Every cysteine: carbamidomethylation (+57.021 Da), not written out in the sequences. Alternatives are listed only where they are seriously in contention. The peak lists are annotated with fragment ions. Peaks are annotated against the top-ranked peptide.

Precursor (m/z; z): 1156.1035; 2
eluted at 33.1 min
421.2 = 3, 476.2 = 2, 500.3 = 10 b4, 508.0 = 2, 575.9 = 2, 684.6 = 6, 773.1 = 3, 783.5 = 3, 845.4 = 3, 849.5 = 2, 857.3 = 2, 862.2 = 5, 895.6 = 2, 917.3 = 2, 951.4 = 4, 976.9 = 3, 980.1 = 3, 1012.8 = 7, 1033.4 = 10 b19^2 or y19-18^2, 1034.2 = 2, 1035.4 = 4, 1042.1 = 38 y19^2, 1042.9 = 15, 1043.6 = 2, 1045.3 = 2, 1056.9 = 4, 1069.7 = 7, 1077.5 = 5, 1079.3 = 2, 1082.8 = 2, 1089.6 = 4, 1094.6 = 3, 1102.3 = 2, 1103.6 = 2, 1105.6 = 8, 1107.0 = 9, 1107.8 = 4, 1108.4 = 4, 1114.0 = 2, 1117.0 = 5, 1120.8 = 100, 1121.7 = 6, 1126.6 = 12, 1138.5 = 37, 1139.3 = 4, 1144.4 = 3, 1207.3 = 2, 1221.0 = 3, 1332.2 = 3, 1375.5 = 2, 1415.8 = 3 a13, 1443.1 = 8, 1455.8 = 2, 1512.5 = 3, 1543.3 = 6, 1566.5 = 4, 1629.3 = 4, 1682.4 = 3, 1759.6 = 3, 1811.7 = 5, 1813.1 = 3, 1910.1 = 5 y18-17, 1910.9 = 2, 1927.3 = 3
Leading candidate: LDRDSLVHSSPHVALSHVDAR
Reliability: probable, 90%
Alternative assignments: none close
Molecular formula: C98H159N33O32; Calculated mass: 2310.1829 Da; Error: +4.1 ppm; Explained intensity: 16%; Protein's organism: Homo sapiens; Precursor neutral mass: 2310.192 Da

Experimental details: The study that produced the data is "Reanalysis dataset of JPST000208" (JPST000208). The sample is from Homo sapiens. Sample conditions: material: cultured cells; health: colorectal cancer; mixed cell lines: SW480 (non-metastatic) and SW620 (metastatic). Digestion enzyme: trypsin. MS used: LTQ Orbitrap Velos. Fragment masses are of low resolution, good to about 0.5 m/z.